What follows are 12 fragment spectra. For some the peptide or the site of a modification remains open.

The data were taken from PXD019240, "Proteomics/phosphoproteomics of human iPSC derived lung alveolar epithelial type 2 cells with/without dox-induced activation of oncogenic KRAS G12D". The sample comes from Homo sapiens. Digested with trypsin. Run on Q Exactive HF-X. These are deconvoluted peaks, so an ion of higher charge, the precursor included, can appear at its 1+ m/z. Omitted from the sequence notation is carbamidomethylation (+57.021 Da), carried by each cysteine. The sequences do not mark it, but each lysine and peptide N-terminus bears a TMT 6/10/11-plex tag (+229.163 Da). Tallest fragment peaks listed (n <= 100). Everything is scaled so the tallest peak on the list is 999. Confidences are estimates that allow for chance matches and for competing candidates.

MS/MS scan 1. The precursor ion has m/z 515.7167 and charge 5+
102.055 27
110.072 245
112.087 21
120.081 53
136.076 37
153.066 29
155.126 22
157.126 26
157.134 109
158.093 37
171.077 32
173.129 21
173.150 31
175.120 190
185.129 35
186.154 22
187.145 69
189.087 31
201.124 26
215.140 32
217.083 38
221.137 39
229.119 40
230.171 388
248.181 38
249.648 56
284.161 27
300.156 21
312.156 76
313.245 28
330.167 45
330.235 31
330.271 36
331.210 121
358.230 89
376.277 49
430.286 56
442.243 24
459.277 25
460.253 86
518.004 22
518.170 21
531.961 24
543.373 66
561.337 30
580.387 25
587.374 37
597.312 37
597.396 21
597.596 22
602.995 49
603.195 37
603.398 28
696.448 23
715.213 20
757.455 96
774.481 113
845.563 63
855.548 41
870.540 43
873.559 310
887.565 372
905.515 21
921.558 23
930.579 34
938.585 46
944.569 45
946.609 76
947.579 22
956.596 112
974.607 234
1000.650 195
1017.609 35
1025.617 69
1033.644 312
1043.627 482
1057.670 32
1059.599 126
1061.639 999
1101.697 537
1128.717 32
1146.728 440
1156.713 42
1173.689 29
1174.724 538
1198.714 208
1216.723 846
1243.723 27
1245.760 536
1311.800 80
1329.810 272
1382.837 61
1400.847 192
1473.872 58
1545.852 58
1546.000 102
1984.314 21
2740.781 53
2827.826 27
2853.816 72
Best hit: QTGKTSIAIDTIINQKR - 0.99
Calculated monoisotopic mass: 2573.5473 Da
Source protein: ATP synthase F(1) complex subunit alpha, mitochondrial (ATP5F1A, P25705)
Observed mass: 2573.547 Da
Identified fragments: y(1) at 175.12, y(4) at 774.48, y(5) at 887.57, y(6) at 1000.65, y(7) at 1101.70, y(8) at 1216.72, y(9) at 1329.81, y(10) at 1400.85, b(1) at 358.23, b(2) at 459.28, b(4) at 873.56, b(5) at 974.61, b(6) at 1061.64, b(7) at 1174.72, b(8) at 1245.76, b(10) at 1473.87, y(1)-NH3 at 158.09, y(5)-NH3 at 870.54, y(8)-H2O at 1198.71, y(9)-H2O at 1311.80, y(10)-H2O at 1382.84, b(4)-H2O at 855.55, b(5)-H2O at 956.60, b(6)-H2O at 1043.63, b(7)-H2O at 1156.71, a(1) at 330.24, a(4) at 845.56, a(5) at 946.61, a(6) at 1033.64, a(7) at 1146.73, internal IA-CO at 157.13, internal TS-H2O at 171.08, internal SI-CO at 173.13, internal IA at 185.13, internal TI-CO at 187.15, internal TS at 189.09, internal SI at 201.12, internal TI at 215.14, internal DT at 217.08, internal ID at 229.12, internal AID at 300.16, internal IDT-H2O at 312.16, internal IDT at 330.17, Imm-R-NH3 at 112.09, whole tag at 230.17

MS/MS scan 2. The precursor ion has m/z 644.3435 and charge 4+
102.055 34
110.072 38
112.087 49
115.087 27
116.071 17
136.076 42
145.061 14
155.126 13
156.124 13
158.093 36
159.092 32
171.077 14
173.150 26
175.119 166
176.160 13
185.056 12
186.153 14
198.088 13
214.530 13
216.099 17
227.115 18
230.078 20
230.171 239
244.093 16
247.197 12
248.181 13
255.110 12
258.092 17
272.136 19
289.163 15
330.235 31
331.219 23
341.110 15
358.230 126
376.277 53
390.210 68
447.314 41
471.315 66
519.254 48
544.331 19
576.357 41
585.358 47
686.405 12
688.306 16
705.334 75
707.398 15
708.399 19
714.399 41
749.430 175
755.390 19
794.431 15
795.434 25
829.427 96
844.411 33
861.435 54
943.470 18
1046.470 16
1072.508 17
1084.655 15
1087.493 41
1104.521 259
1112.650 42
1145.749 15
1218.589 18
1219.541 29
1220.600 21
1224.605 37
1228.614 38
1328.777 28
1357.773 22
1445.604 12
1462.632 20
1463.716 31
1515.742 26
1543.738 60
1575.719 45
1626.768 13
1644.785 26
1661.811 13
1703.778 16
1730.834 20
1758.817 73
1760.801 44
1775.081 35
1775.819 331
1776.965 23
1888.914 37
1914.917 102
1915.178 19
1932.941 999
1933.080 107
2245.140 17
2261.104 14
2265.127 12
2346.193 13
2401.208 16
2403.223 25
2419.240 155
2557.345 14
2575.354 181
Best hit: THTGEKPFPCPDCGKR - 0.90
Calculated monoisotopic mass: 2573.3451 Da
Source protein: Zinc finger protein 316 (ZNF316, A6NFI3)
Observed mass: 2573.345 Da
Identified fragments: y(1) at 175.12, y(4) at 749.43, y(8) at 1218.59, b(1) at 331.22, b(5) at 755.39, b(6) at 1112.65, y(1)-NH3 at 158.09, y(7)-NH3 at 1104.52, a(6) at 1084.66, Imm-E at 102.06, Imm-H at 110.07, Imm-R-NH3 at 112.09, whole tag at 230.17

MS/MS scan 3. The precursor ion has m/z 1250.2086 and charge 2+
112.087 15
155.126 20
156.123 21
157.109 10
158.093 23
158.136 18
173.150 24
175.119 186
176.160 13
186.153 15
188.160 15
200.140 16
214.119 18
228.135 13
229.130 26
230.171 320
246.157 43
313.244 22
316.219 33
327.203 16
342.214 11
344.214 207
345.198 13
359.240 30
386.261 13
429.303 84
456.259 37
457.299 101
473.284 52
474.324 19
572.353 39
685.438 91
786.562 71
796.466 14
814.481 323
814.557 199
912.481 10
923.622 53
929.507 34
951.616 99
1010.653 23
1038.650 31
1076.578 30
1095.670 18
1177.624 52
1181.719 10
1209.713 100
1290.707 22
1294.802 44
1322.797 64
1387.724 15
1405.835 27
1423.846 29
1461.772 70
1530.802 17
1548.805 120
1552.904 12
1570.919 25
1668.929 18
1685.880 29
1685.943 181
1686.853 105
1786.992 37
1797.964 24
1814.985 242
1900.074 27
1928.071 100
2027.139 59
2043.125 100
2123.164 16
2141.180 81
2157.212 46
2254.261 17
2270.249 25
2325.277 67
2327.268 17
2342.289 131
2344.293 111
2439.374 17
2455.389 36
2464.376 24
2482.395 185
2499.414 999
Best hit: NIKHSGNITFDEIVNIAR - 0.99
Calculated monoisotopic mass: 2498.4011 Da
Source protein: Large ribosomal subunit protein uL11 (RPL12, P30050)
Observed mass: 2498.403 Da
Identified fragments: y(1) at 175.12, y(2) at 246.16, y(3) at 359.24, y(4) at 473.28, y(5) at 572.35, y(6) at 685.44, y(7) at 814.48, y(8) at 929.51, y(9) at 1076.58, y(10) at 1177.62, y(11) at 1290.71, y(13) at 1461.77, y(14) at 1548.81, y(16) at 2043.13, b(1) at 344.21, b(2) at 457.30, b(3) at 814.56, b(4) at 951.62, b(5) at 1038.65, b(6) at 1095.67, b(7) at 1209.71, b(8) at 1322.80, b(9) at 1423.85, b(10) at 1570.92, b(11) at 1685.94, b(12) at 1814.99, b(13) at 1928.07, b(14) at 2027.14, b(15) at 2141.18, b(16) at 2254.26, y(1)-H2O at 157.11, y(1)-NH3 at 158.09, y(2)-NH3 at 229.13, y(3)-NH3 at 342.21, y(4)-NH3 at 456.26, y(7)-H2O at 796.47, y(8)-NH3 at 912.48, y(12)-NH3 at 1387.72, y(14)-H2O at 1530.80, b(9)-H2O at 1405.84, b(10)-H2O at 1552.90, b(11)-NH3 at 1668.93, b(12)-NH3 at 1797.96, b(15)-H2O at 2123.16, a(1) at 316.22, a(2) at 429.30, a(3) at 786.56, a(4) at 923.62, a(5) at 1010.65, a(7) at 1181.72, a(8) at 1294.80, a(12) at 1786.99, a(13) at 1900.07, parent at 2499.41, internal NI-CO at 200.14, internal VN at 214.12, internal NI at 228.14, internal IVN at 327.20, Imm-R-NH3 at 112.09, whole tag at 230.17

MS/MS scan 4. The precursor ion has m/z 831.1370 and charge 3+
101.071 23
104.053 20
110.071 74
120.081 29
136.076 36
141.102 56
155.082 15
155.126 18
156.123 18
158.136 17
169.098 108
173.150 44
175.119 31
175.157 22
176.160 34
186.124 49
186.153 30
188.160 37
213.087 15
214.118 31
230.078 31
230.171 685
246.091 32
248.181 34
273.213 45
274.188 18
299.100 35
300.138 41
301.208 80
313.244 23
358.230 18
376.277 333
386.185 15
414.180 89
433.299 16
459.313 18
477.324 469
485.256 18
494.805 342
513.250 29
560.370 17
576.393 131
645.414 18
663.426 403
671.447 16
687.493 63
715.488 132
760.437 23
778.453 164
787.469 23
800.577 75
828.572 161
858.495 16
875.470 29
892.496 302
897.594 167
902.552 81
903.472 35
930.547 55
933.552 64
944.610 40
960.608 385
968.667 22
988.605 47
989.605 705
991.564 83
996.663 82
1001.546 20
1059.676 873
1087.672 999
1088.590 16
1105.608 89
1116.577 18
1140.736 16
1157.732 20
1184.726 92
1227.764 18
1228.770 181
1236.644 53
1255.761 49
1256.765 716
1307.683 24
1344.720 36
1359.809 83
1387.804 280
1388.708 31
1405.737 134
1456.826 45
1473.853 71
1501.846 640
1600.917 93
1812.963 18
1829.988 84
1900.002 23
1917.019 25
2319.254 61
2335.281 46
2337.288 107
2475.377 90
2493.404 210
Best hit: AGKLCVPAMNVNDSVTK - 0.99
Calculated monoisotopic mass: 2490.3907 Da
Observed mass: 2490.389 Da
Identified fragments: y(1) at 376.28, y(2) at 477.32, y(3) at 576.39, y(4) at 663.43, y(5) at 778.45, y(6) at 892.50, y(7) at 991.56, y(8) at 1105.61, y(9) at 1236.64, y(10) at 1307.68, b(1) at 301.21, b(2) at 358.23, b(3) at 715.49, b(4) at 828.57, b(5) at 988.61, b(5)++ at 494.81, b(6) at 1087.67, b(7) at 1184.73, b(8) at 1255.76, y(2)-H2O at 459.31, y(4)-H2O at 645.41, y(5)-H2O at 760.44, y(6)-NH3 at 875.47, y(8)-NH3 at 1088.59, a(1) at 273.21, a(3) at 687.49, a(4) at 800.58, a(5) at 960.61, a(6) at 1059.68, a(8) at 1227.76, internal PAM at 300.14, internal PAMN at 414.18, internal PAMNV at 513.25, Imm-M at 104.05, whole tag at 230.17

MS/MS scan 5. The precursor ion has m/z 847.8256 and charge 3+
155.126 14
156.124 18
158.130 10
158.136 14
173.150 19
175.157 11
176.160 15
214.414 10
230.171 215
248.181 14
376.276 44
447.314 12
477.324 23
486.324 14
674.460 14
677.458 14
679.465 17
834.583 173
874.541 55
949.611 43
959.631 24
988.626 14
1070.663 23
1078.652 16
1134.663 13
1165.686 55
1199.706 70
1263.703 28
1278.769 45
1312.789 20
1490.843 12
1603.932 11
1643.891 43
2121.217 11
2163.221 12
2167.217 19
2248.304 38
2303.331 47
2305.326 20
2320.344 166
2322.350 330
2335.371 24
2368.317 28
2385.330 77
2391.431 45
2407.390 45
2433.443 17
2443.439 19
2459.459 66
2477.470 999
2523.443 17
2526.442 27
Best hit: SKAELM[Oxidation]EISEDKTK - 0.99
Calculated monoisotopic mass: 2540.4543 Da
Source protein: Lupus La protein (SSB, P05455)
Observed mass: 2540.455 Da
Identified fragments: y(1) at 376.28, y(2) at 477.32, y(3) at 834.58, y(4) at 949.61, y(5) at 1078.65, y(6) at 1165.69, y(7) at 1278.77, b(2) at 674.46, b(4) at 874.54, b(6) at 1134.66, b(7) at 1263.70, y(9)-CH4SO at 1490.84, y(10)-CH4SO at 1603.93, b(6)-CH4SO at 1070.66, b(7)-CH4SO at 1199.71, b(8)-CH4SO at 1312.79, b(11)-CH4SO at 1643.89, whole tag at 230.17

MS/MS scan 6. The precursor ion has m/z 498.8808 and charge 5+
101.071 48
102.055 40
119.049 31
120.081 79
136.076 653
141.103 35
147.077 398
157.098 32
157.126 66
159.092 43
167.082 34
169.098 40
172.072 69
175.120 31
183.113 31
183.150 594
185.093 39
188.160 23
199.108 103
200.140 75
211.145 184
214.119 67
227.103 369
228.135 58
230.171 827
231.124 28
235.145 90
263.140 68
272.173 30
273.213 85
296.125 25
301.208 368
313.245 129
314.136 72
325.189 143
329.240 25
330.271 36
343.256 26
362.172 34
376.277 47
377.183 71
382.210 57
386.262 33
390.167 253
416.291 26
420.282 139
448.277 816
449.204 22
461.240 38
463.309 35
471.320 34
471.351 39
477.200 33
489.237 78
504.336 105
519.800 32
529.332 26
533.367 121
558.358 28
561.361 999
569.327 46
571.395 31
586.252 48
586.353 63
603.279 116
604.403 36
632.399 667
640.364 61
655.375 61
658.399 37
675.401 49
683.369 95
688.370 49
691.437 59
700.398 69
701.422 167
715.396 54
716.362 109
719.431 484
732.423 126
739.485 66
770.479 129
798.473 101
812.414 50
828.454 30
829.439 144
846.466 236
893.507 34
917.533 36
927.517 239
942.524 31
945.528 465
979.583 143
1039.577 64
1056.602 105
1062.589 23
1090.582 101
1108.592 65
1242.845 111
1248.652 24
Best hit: AFLASPEYVNLPINGNGKQ - 0.99
Calculated monoisotopic mass: 2489.3684 Da
Source protein: Glutathione S-transferase P (GSTP1, P09211)
Observed mass: 2489.368 Da
Identified fragments: y(1) at 147.08, y(2) at 504.34, y(4) at 675.40, y(5) at 732.42, y(6) at 846.47, y(8) at 1056.60, b(1) at 301.21, b(2) at 448.28, b(3) at 561.36, b(4) at 632.40, b(5) at 719.43, b(7) at 945.53, b(8) at 1108.59, y(5)-NH3 at 715.40, y(6)-NH3 at 829.44, y(7)-NH3 at 942.52, y(8)-NH3 at 1039.58, b(5)-H2O at 701.42, b(6)-H2O at 798.47, b(7)-H2O at 927.52, b(8)-H2O at 1090.58, a(1) at 273.21, a(2) at 420.28, a(3) at 533.37, a(4) at 604.40, a(5) at 691.44, a(7) at 917.53, internal SP-CO at 157.10, internal SP-H2O at 167.08, internal NG at 172.07, internal LP-CO at 183.15, internal SP at 185.09, internal PE-CO at 199.11, internal NL-CO at 200.14, internal LP at 211.15, internal VN at 214.12, internal PE at 227.10, internal NL at 228.14, internal YV-CO at 235.15, internal YV at 263.14, internal SPE-H2O at 296.13, internal SPE at 314.14, internal NLP at 325.19, internal YVN at 377.18, internal PING at 382.21, internal PEY at 390.17, internal SPEY at 477.20, internal PEYV at 489.24, internal NGK at 529.33, internal GNGK at 586.35, internal PEYVN at 603.28, internal PEYVNL at 716.36, Imm-Q at 101.07, Imm-E at 102.06, Imm-F at 120.08, Imm-Y at 136.08, whole tag at 230.17

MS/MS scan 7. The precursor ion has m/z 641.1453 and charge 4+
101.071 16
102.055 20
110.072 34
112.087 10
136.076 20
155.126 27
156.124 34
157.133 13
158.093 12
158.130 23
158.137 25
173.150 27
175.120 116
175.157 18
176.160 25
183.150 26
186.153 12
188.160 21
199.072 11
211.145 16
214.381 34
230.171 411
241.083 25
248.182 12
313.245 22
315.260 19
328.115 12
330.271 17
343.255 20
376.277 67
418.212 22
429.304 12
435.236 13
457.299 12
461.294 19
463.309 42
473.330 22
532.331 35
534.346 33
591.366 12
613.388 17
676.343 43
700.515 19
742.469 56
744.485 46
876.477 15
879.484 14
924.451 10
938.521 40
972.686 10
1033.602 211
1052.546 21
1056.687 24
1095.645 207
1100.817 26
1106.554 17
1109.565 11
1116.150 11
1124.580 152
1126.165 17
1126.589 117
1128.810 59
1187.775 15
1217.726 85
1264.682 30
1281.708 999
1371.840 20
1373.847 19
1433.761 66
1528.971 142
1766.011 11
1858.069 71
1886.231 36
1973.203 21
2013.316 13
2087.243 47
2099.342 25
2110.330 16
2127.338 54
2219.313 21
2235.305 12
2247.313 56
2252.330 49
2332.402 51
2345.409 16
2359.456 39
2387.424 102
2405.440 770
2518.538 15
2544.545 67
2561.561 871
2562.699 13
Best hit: IKAKPTSDKPGSPYR - 0.99
Calculated monoisotopic mass: 2560.5512 Da
Source protein: Long-chain-fatty-acid--CoA ligase 4 (ACSL4, O60488)
Observed mass: 2560.552 Da
Identified fragments: y(1) at 175.12, y(3) at 435.24, y(6) at 676.34, y(7) at 1033.60, y(11) at 1433.76, y(14) at 2219.31, b(1) at 343.26, b(2) at 700.52, b(4) at 1128.81, b(8) at 1528.97, b(9) at 1886.23, b(12) at 2127.34, y(1)-NH3 at 158.09, y(3)-NH3 at 418.21, a(1) at 315.26, a(4) at 1100.82, a(12) at 2099.34, parent at 2561.56, Imm-R-NH3 at 112.09, Imm-Y at 136.08, whole tag at 230.17

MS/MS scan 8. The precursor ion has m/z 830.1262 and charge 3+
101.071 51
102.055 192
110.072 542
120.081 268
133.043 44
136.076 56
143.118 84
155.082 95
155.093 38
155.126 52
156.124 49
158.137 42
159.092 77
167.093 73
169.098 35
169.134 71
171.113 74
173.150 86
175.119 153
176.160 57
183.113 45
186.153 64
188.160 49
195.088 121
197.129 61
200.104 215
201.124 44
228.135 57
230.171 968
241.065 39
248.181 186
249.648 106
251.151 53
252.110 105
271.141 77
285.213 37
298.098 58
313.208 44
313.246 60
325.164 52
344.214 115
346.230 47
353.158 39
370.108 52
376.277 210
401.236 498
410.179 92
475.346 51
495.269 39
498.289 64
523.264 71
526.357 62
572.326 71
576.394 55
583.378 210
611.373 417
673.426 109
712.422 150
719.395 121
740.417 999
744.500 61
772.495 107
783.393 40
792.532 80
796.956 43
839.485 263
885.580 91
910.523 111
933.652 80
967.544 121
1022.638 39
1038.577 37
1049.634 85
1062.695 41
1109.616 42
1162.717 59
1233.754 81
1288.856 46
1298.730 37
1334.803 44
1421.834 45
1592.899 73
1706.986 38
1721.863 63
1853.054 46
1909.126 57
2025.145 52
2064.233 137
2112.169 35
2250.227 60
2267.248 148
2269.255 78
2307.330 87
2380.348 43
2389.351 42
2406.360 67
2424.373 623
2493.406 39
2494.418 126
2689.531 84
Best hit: M[Oxidation]SATFIGNSTAIQELFKR - 0.55 or M[Oxidation]ASTFIGNSTAIQELFKR - 0.35
Observed mass: 2487.357 Da
Identified fragments, taking the likeliest candidate: y(1) at 175.12, y(4) at 792.53, y(6) at 1049.63, y(7) at 1162.72, y(8) at 1233.75, y(9) at 1334.80, y(10) at 1421.83, y(12) at 1592.90, y(12)++ at 796.96, y(14) at 1853.05, y(16) at 2025.15, y(17) at 2112.17, b(5) at 783.39, b(4)-CH4SO at 572.33, b(5)-CH4SO at 719.40, Imm-Q at 101.07, Imm-E at 102.06, Imm-F at 120.08, whole tag at 230.17

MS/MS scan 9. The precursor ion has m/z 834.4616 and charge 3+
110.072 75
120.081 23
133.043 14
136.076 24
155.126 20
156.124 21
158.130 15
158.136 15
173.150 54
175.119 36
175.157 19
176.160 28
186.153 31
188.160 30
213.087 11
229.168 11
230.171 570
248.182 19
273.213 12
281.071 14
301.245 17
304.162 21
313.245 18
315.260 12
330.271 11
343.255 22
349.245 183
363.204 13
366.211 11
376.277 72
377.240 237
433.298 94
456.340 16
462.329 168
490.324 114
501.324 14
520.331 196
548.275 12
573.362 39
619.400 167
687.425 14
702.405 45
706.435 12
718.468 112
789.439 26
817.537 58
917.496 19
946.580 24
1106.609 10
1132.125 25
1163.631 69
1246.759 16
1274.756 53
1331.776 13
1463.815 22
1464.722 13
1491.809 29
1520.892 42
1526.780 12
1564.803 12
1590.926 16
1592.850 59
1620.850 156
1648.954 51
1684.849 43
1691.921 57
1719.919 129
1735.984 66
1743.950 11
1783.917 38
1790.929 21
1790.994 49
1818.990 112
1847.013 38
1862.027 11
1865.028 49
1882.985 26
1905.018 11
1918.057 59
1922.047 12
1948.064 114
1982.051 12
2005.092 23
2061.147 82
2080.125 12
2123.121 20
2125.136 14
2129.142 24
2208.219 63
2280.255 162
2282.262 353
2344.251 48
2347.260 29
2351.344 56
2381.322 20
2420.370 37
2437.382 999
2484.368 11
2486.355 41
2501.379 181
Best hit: FIM[Oxidation]ESGAKGCEVVVSGK - 0.99
Calculated monoisotopic mass: 2500.3638 Da
Source protein: Small ribosomal subunit protein uS3 (RPS3, P23396)
Observed mass: 2500.363 Da
Identified fragments: y(1) at 376.28, y(2) at 433.30, y(3) at 520.33, y(4) at 619.40, y(5) at 718.47, y(6) at 817.54, y(7) at 946.58, y(8) at 1106.61, y(9) at 1163.63, y(10) at 1520.89, y(12) at 1648.95, y(13) at 1735.98, y(14) at 1865.03, y(16) at 2125.14, b(1) at 377.24, b(2) at 490.32, b(11) at 1684.85, b(12) at 1783.92, b(13) at 1882.99, b(14) at 1982.05, y(14)-H2O at 1847.01, y(15)-CH4SO at 1948.06, y(16)-CH4SO at 2061.15, b(3)-CH4SO at 573.36, b(4)-CH4SO at 702.41, b(5)-CH4SO at 789.44, b(7)-CH4SO at 917.50, b(8)-CH4SO at 1274.76, b(9)-CH4SO at 1331.78, b(10)-CH4SO at 1491.81, b(11)-CH4SO at 1620.85, b(12)-CH4SO at 1719.92, b(13)-CH4SO at 1818.99, b(14)-CH4SO at 1918.06, b(15)-CH4SO at 2005.09, a(1) at 349.25, a(2) at 462.33, parent at 2501.38, Imm-F at 120.08, Imm-C(cam) at 133.04, whole tag at 230.17

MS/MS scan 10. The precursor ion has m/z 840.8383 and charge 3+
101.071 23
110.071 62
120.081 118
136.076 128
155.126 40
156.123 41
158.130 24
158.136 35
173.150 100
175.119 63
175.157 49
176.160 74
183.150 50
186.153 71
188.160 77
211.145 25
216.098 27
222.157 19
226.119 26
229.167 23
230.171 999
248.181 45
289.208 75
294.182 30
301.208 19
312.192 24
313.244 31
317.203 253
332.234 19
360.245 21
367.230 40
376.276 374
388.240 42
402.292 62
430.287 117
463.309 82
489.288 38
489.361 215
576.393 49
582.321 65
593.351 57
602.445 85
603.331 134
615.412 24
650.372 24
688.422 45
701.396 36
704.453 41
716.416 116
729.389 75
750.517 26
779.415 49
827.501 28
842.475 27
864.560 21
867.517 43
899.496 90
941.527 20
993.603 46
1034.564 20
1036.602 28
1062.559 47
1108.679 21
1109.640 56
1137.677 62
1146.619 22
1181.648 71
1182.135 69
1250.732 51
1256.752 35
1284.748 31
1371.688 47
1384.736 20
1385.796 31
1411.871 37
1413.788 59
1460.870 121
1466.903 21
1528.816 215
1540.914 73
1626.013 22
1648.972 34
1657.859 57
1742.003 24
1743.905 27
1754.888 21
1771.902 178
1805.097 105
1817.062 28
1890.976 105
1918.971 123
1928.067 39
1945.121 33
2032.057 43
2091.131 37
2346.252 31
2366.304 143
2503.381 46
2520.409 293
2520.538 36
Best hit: SATNLPQLKELYQLSK - 0.99
Calculated monoisotopic mass: 2519.4932 Da
Source protein: DNA ligase 3 (LIG3, P49916)
Observed mass: 2519.493 Da
Identified fragments: y(1) at 376.28, y(2) at 463.31, y(3) at 576.39, y(4) at 704.45, y(5) at 867.52, y(7) at 1109.64, y(8) at 1466.90, y(11) at 1805.10, b(1) at 317.20, b(2) at 388.24, b(3) at 489.29, b(4) at 603.33, b(5) at 716.42, b(7) at 941.53, b(9) at 1411.87, b(10) at 1540.91, b(11)++ at 827.50, b(12) at 1817.06, b(13) at 1945.12, b(8)-H2O at 1036.60, a(1) at 289.21, a(2) at 360.25, a(5) at 688.42, Imm-Q at 101.07, Imm-Y at 136.08, whole tag at 230.17

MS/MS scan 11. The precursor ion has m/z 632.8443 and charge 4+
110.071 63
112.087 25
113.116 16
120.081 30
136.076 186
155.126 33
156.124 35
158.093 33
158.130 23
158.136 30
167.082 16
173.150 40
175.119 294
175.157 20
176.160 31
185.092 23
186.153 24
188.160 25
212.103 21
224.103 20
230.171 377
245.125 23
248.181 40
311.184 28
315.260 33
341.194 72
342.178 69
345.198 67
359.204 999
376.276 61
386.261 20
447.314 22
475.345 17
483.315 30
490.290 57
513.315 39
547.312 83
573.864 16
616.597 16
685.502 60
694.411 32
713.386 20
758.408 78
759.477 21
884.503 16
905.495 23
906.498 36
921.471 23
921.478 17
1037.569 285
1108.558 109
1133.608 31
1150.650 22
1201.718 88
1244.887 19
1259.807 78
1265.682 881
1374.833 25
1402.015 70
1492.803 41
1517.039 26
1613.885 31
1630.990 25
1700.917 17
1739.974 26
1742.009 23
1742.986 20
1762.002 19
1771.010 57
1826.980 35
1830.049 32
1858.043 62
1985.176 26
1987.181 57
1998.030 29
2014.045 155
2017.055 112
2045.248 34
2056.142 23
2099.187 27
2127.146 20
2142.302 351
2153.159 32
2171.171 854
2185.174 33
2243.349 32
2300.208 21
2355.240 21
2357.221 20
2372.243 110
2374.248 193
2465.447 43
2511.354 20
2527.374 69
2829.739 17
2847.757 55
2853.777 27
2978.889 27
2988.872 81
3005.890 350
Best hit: DGKYDLDFKSPTDPSR - 0.99
Calculated monoisotopic mass: 2527.3527 Da
Source protein: Gamma-enolase (ENO2, P09104)
Observed mass: 2527.348 Da
Identified fragments: y(1) at 175.12, y(3) at 359.20, y(14) at 2127.15, b(1) at 345.20, b(3) at 759.48, b(5) at 1037.57, b(6) at 1150.65, b(7) at 1265.68, y(1)-NH3 at 158.09, y(2)-NH3 at 245.13, y(3)-H2O at 341.19, y(3)-NH3 at 342.18, b(13)-NH3 at 2153.16, Imm-R-NH3 at 112.09, Imm-F at 120.08, Imm-Y at 136.08, whole tag at 230.17

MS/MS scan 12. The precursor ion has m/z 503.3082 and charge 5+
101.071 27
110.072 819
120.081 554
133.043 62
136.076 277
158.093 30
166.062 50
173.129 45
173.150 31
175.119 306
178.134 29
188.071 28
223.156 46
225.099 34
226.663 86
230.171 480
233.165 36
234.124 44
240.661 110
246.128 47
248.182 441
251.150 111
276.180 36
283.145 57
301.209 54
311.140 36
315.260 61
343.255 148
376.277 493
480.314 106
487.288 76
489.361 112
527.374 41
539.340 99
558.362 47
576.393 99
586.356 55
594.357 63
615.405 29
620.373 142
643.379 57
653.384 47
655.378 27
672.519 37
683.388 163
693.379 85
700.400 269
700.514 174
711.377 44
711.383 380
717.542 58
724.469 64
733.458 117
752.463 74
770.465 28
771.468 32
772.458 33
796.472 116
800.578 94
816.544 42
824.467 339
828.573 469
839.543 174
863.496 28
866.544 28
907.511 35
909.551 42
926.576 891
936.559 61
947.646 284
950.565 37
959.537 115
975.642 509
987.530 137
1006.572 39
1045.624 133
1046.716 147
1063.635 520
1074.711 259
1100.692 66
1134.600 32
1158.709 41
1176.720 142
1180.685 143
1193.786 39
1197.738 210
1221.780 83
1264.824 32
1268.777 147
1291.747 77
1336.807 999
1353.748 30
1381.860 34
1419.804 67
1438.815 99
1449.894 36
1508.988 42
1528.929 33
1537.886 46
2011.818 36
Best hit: LKQFVFDLHSGKLHR - 0.99
Calculated monoisotopic mass: 2511.5047 Da
Source protein: Endoplasmic reticulum resident protein 44 (ERP44, Q9BS26)
Observed mass: 2511.505 Da
Identified fragments: y(1) at 175.12, y(5) at 839.54, y(6) at 926.58, y(7) at 1063.64, y(8) at 1176.72, y(9) at 1291.75, y(10) at 1438.82, y(11) at 1537.89, b(1) at 343.26, b(2) at 700.51, b(3) at 828.57, b(4) at 975.64, b(5) at 1074.71, b(6) at 1221.78, b(7) at 1336.81, b(8) at 1449.89, y(1)-NH3 at 158.09, y(6)-NH3 at 909.55, y(7)-H2O at 1045.62, y(8)-H2O at 1158.71, a(1) at 315.26, a(2) at 672.52, a(3) at 800.58, a(4) at 947.65, a(5) at 1046.72, a(6) at 1193.79, internal LH-CO at 223.16, internal HS at 225.10, internal LH at 251.15, internal SGKL at 615.41, Imm-Q at 101.07, Imm-H at 110.07, Imm-F at 120.08, whole tag at 230.17